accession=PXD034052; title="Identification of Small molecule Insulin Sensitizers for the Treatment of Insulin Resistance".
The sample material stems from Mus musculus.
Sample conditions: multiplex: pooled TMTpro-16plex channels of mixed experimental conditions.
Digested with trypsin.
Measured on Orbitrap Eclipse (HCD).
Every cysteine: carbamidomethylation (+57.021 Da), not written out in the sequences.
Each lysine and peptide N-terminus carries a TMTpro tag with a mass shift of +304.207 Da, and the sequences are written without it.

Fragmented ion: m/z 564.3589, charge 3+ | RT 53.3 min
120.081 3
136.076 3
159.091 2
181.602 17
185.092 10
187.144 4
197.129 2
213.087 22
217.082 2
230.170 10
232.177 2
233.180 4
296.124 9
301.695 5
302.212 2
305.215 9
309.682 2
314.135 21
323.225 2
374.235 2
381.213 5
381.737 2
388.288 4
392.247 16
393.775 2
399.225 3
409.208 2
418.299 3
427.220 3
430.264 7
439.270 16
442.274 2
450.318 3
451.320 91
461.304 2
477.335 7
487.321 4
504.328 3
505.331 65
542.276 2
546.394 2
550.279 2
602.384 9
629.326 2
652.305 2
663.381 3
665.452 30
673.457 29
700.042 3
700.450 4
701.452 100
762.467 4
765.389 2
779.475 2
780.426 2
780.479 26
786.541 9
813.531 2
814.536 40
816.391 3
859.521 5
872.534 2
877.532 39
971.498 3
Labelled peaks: 185.092 internal PD-CO, 197.129 internal PV, 213.087 internal PD, 217.082 internal DT, 296.124 internal PDT-H2O, 305.215 tag ion, 314.135 internal PDT, 381.737 y4-H2O 2+, 392.247 b1, 427.220 internal IPDT, 430.264 y5-H2O 2+, 439.270 y5 2+, 451.320 y1, 477.335 a2, 487.321 b2-H2O, 505.331 b2, 546.394 y2-H2O, 602.384 b3, 665.452 y3, 673.457 a4, 701.452 b4, 762.467 y4-H2O, 780.479 y4, 786.541 a5, 814.536 b5, 859.521 y5-H2O, 877.532 y5
Sequence: SLPVIPDTIK (0.99)
Error: +1.3 ppm
Protein: E3 ubiquitin-protein ligase HUWE1 (Huwe1, Q7TMY8)
Precursor neutral mass: 1690.055 Da
Specificity: one end was not made by the enzyme